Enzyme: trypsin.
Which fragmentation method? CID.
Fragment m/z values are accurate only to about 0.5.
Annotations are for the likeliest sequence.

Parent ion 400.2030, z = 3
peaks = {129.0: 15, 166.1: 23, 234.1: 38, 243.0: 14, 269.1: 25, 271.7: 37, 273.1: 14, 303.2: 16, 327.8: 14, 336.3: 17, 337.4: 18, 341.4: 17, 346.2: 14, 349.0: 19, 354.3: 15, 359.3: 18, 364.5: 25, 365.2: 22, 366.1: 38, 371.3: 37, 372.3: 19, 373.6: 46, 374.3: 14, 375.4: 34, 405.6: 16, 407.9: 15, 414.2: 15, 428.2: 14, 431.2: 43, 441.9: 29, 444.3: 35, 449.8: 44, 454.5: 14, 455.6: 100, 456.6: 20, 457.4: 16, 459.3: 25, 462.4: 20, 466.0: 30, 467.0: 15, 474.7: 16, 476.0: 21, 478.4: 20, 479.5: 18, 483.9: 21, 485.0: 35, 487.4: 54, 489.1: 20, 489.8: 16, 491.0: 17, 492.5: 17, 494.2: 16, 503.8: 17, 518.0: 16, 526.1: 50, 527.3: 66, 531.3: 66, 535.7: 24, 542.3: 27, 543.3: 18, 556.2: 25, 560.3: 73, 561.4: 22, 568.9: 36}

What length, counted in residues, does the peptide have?
Residue count: 9.

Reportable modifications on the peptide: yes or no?
The answer is no.

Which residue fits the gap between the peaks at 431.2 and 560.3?
With a residue mass of 129.0, glutamate (E) matches the gap of 129.1.

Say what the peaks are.
mz,ion
303.2,y2 +RK
431.2,y3 +Q
560.3,y4 +E
337.4,y5^2 +I
466.0,y7^2 +EQ
531.3,y8^2 +M
269.1,b2 +HM
526.1,b4 +EQ
561.4,y4+i

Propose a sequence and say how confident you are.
{"HMEQIEQRK": "secure, 98%"}

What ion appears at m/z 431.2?
m/z 431.2 corresponds to y3, i.e. the last 3 residues (QRK), charge 1+.

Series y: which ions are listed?
y2, y3, y4, y5, y7 and y8.